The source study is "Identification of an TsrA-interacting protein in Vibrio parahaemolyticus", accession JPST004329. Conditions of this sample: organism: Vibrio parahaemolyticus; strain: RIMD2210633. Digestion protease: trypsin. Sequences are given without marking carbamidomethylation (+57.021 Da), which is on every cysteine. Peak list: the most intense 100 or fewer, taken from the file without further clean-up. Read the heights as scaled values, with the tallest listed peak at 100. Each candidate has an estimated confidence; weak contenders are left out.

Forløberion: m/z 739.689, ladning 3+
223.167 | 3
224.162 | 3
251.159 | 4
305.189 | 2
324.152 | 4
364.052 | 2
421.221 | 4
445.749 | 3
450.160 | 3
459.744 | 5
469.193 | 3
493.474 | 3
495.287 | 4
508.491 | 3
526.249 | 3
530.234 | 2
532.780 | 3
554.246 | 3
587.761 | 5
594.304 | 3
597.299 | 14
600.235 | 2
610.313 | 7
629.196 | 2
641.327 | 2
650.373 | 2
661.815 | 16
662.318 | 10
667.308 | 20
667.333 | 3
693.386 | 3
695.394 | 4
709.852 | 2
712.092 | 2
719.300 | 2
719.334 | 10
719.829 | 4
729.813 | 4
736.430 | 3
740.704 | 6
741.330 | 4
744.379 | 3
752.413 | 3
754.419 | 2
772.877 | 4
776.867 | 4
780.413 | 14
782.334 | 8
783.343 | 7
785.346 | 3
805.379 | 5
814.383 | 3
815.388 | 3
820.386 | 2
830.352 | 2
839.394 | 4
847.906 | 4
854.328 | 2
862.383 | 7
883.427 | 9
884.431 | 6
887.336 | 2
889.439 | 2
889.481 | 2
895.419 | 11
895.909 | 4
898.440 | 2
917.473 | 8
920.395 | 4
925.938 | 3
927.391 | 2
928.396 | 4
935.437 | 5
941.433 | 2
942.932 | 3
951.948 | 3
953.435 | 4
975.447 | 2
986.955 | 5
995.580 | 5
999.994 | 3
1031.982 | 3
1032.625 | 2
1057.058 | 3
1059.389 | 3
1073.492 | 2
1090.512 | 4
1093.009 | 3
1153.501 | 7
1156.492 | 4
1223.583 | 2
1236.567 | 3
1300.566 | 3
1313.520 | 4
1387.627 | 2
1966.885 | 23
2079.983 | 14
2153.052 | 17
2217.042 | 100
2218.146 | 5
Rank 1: HLLMDLGHFEELDSGAM[+15.9949]SAK (very high)
Chemical formula: C95H149N25O32S2
Theoretical neutral mass: 2216.0242 Da
Matched intensity: 55%
Bond coverage: 15 of 19
Peak annotations: y3 = 305.189 | b4 = 495.287 | b9²⁺ = 532.780 | b10²⁺ = 597.299 | b5 = 610.313 | b11²⁺ = 661.815 | b11²⁺ M+1 = 662.318 | y7 = 667.308 | y13²⁺ = 719.334 | y13²⁺ M+1 = 719.829 | a7 = 752.413 | b7 = 780.413 | y8 = 782.334 | y8 M+1 = 783.343 | b15²⁺ = 847.906 | b16²⁺ = 883.427 | a8 = 889.481 | y9 = 895.419 | b8 = 917.473 | y17²⁺ = 927.391 | y18-NH3²⁺ = 975.447 | y19-NH3²⁺ = 1031.982 | y11 = 1153.501 | y12 = 1300.566 | y18 = 1966.885 | y19 = 2079.983 | parent = 2217.042